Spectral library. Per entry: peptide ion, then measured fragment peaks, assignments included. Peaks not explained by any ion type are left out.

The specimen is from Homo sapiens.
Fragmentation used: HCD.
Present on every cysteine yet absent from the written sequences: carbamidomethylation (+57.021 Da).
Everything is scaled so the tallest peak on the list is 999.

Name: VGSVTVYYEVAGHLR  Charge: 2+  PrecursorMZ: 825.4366
129.103 = 225 a2
136.076 = 192 immonium Y
143.118 = 43 int VA-CO
157.097 = 65 b2
159.113 = 49 int SV-CO
169.097 = 165 int SV-H2O
171.113 = 37 int VA
173.129 = 83 int VT-CO
175.119 = 131 y1
187.108 = 36 int SV
201.124 = 172 int VT
216.133 = 36 a3
226.119 = 193 b3-H2O
228.135 = 40 int VAG
244.129 = 186 b3
325.187 = 163 b4-H2O
343.198 = 47 b4
426.235 = 195 b5-H2O
444.241 = 54 b5
482.284 = 73 y4
553.317 = 141 y5
652.387 = 211 y6
781.434 = 365 y7
944.498 = 591 y8
1107.558 = 999 y9
1206.624 = 289 y10
1307.666 = 423 y11
Posterior probability: 0.99